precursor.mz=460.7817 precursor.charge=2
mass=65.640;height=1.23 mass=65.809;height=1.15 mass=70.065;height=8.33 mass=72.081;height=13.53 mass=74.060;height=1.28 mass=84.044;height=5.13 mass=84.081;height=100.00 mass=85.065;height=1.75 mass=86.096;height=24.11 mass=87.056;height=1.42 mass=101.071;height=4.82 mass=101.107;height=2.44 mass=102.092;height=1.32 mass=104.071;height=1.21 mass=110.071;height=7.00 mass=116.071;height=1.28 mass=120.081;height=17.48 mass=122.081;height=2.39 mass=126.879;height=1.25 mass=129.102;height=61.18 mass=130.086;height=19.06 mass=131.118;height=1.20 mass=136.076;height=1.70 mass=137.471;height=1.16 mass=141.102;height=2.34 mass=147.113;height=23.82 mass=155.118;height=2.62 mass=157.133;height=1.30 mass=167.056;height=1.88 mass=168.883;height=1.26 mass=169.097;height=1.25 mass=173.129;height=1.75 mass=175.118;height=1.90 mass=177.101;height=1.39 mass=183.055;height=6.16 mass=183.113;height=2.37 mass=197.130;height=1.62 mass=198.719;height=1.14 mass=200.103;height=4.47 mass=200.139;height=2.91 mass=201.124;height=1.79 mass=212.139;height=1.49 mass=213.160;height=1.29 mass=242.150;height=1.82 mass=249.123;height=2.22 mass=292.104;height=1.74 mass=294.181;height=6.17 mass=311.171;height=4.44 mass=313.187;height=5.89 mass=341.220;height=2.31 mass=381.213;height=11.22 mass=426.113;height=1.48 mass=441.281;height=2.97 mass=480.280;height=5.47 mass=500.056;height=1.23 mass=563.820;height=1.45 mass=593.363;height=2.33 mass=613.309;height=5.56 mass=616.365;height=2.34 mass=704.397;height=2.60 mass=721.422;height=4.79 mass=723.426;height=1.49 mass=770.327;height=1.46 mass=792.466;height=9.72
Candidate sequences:
1. KAQLVSFK	very high
PTMs: none
Monoisotopic mass: 919.5491 Da
Precursor mass error: -0.3 ppm
Explained intensity: 80%
Bonds covered: 7 of 7
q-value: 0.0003
Neutral mass: 919.549 Da
Residues whose order the peaks leave open: none
Fragment ions:
84.081: immonium K-NH3
129.102: y1-H2O
86.096: immonium L/I
147.113: y1
130.086: y1-NH3
120.081: immonium F
72.081: immonium V
381.213: y3
792.466: y7
294.181: y2
313.187: internal AQL
480.280: y4
84.044: immonium Q-NH3
101.071: immonium Q
721.422: y6
311.171: b3-NH3
441.281: b4
200.139: b2
704.397: y6-NH3
101.107: a1
183.113: b2-NH3
593.363: y5
341.220: internal QLV
212.139: b4-H2O++

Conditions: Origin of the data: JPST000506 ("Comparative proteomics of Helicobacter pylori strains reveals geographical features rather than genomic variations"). Sample details: organism: Helicobacter pylori. Protease for the digest: trypsin.